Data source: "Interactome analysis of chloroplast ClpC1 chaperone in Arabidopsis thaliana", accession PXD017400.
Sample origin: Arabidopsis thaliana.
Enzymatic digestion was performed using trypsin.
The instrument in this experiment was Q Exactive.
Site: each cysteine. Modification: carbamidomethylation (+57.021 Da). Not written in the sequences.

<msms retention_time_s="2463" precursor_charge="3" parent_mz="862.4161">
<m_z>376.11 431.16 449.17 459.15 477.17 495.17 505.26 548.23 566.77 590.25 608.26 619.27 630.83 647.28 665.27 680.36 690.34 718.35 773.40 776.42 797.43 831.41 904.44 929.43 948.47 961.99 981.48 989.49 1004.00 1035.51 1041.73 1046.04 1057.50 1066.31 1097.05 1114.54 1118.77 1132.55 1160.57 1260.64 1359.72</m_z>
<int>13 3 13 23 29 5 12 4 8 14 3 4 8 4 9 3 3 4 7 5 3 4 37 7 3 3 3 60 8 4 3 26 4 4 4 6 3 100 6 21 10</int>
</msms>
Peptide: (+27.99)-YDSTLGIFDADVKPSGDSALSVDGK
Probability correct: 65%
Not ruled out: YDS(+27.99)TLGIFDADVKPSGDSALSVDGK (confidence 15%)
Peak labels (best match): b3-H2O 376.11, b4-H2O 477.17, b4 495.17, y5 505.26, y12^2 566.77, b5-H2O 590.25, b5 608.26, y13^2 630.83, b6-H2O 647.28, b6 665.27, y14^2 680.36, b13-H2O^2 718.35, y16^2 773.40, y8 776.42, y18^2 904.44, y10 948.47, y20^2 989.49, y11 1035.51, y21^2 1046.04, y12-H2O 1114.54, y12 1132.55, y13 1260.64, y14 1359.72